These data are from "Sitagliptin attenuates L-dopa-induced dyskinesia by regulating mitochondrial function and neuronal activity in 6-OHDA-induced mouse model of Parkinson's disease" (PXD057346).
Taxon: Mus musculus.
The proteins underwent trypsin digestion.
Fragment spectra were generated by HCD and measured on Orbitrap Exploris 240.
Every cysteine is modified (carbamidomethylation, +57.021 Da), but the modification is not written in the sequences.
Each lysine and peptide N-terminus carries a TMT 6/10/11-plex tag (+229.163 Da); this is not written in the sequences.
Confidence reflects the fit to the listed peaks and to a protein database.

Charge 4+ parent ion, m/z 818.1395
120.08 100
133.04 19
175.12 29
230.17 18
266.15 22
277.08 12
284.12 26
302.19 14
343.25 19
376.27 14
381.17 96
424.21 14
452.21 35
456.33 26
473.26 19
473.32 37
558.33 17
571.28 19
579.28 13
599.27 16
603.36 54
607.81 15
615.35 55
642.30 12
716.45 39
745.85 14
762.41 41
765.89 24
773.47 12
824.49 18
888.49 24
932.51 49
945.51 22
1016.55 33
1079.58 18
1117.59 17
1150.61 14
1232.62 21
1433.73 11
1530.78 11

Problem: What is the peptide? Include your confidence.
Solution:
#1 IIM(+15.99)IGDGATDM(+15.99)EACPPADAFIGFGGNVIR (near certain, 99%)

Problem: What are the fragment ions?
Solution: 120.08 = Imm-F; 133.04 = Imm-C(cam); 175.12 = y1+; 230.17 = intact tag; 266.15 = PPA internal; 277.08 = M(+15.99)E internal; 284.12 = PAD internal; 343.25 = b1+; 381.17 = PPAD internal; 452.21 = PPADA internal; 456.33 = b2+; 558.33 = y5+; 599.27 = PPADAF internal; 603.36 = b3+; 615.35 = y6+; 716.45 = b4+; 762.41 = y7+; 765.89 = y15++; 773.47 = b5+; 824.49 = b6-CH4SO+; 888.49 = b6+; 932.51 = y9+; 945.51 = b7+; 1016.55 = b8+; 1079.58 = y10+; 1117.59 = b9+; 1150.61 = y11+; 1232.62 = b10+; 1433.73 = y14+; 1530.78 = y15+

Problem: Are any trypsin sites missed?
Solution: None.

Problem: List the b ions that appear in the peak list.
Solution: b1, b2, b3, b4, b5, b6, b7, b8, b9 and b10.